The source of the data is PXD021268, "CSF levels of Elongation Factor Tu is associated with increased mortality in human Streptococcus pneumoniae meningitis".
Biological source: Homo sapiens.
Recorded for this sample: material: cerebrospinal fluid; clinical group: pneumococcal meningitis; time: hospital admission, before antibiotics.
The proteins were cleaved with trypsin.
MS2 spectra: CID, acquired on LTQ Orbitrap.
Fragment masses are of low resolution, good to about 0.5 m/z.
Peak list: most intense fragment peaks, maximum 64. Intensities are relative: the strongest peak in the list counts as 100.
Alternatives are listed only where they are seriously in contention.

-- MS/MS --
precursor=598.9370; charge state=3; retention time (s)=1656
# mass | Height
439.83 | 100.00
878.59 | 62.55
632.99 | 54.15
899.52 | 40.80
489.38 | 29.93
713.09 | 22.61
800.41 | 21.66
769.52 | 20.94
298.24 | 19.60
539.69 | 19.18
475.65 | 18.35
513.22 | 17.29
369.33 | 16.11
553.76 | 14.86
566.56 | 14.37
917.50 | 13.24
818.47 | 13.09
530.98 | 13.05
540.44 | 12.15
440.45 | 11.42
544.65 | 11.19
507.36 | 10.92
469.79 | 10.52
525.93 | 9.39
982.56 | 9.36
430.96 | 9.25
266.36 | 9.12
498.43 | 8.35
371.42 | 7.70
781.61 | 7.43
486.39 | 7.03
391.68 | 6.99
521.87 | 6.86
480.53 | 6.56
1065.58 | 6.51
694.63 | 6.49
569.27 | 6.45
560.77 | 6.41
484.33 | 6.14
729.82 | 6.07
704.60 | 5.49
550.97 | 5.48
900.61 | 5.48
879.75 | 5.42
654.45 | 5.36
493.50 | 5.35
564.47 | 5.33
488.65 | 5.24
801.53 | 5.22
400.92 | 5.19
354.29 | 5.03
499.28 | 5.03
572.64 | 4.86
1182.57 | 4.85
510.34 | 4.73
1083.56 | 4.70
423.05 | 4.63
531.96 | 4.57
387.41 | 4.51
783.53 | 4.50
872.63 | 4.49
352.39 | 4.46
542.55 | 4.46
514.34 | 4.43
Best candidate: QELC[+57.0215]GTEVPSVPEHGR
Confidence: secure, 99%
Chemical formula: C74H119N23O27S; Share of listed intensity explained: 63%; Cleavages seen: 10 of 15; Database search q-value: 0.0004; Cleavage: one end was not made by the enzyme; Order not shown by the fragments: Q1-E2, G5-T6, S10-V11, H14-R16
Interpreted peaks:
mz,ion
439.83,y8^2+
878.59,y8
632.99,y12^2+
899.52,b8-H2O
489.38,y9^2+
713.09,y13^2+
800.41,b7-H2O
769.52,y14^2+
298.24,y5^2+
475.65,y13^3+
369.33,y3
553.76,y10^2+
917.50,b8
818.47,b7
430.96,y8-H2O^2+
266.36,b4^2+
498.43,y4
371.42,b3
781.61,y7
900.61,b8-H2O 13C
879.75,y8 13C
801.53,b7-H2O 13C
354.29,b3-NH3
1083.56,b10-H2O